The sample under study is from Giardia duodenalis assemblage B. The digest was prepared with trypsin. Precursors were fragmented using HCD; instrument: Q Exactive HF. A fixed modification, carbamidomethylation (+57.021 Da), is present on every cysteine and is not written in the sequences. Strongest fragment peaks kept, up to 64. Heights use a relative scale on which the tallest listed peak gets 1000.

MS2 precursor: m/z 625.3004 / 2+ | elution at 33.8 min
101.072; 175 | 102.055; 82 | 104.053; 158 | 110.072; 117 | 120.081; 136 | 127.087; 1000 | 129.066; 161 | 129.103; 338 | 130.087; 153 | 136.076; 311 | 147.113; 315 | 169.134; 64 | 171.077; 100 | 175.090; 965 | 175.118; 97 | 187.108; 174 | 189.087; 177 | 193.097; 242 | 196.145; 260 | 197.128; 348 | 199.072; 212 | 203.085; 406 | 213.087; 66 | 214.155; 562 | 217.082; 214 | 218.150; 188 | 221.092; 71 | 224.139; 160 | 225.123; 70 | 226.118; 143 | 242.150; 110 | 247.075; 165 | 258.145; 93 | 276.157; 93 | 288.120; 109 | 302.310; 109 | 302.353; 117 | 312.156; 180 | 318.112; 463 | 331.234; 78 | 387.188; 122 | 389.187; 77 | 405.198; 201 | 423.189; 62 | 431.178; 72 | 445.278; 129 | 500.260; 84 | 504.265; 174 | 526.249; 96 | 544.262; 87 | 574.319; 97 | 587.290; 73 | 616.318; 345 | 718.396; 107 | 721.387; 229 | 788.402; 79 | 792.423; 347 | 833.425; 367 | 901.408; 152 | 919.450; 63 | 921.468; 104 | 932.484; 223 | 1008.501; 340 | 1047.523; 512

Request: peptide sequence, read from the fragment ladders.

The uncharged mass of the precursor at m/z 625.3004 (2+) is 1248.586 Da.

y fragments, read from the C-terminus, starting with one water and one proton (19.018):
y1 147.113: +128.095 = K
y2 276.157: +129.044 = E
y3 405.198: +129.041 = E
y4 504.265: +99.067 = V
y6 718.396: +214.131 = tentatively L/I + T, order unknown
y7 833.425: +115.029 = D
y8 932.484: +99.059 = V
y9 1047.523: +115.039 = D
Mass difference, last y ion to MH+: 202.07 = tentatively A + M, or D + S, order unknown

b series, reading in from the N-terminus, initial value a proton (1.007):
b2 203.085: +202.078 = tentatively A + M, or D + S, or T + T, order unknown
b3 318.112: +115.027 = D

These steps get as far as (202.078 Da)DVD(214.131 Da)VEEK, leaving the gaps open.

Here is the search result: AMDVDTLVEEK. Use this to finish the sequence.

AM weighs 202.078, for the gap of 202.078.
TL weighs 214.132, for the gap of 214.131.
The peptide's calculated mass is 1248.591 Da.

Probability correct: 0.99
Peak assignments: 102.055 = imm E, 104.053 = imm M, 129.103 = y1-H2O, 130.087 = y1-NH3, 147.113 = y1, 175.090 = a2, 203.085 = b2, 258.145 = y2-H2O, 276.157 = y2, 318.112 = b3, 387.188 = y3-H2O, 405.198 = y3, 431.178 = int(DVDT), 504.265 = y4, 718.396 = y6, 833.425 = y7, 932.484 = y8, 1047.523 = y9
Probably co-isolated: QISEAFENLAK, charge 2, m/z 625.32; its peaks: 218.150 = y2, 242.150 = b2, 331.234 = y3, 445.278 = y4, 574.319 = y5, 721.387 = y6, 792.423 = y7, 921.468 = y8, 1008.501 = y9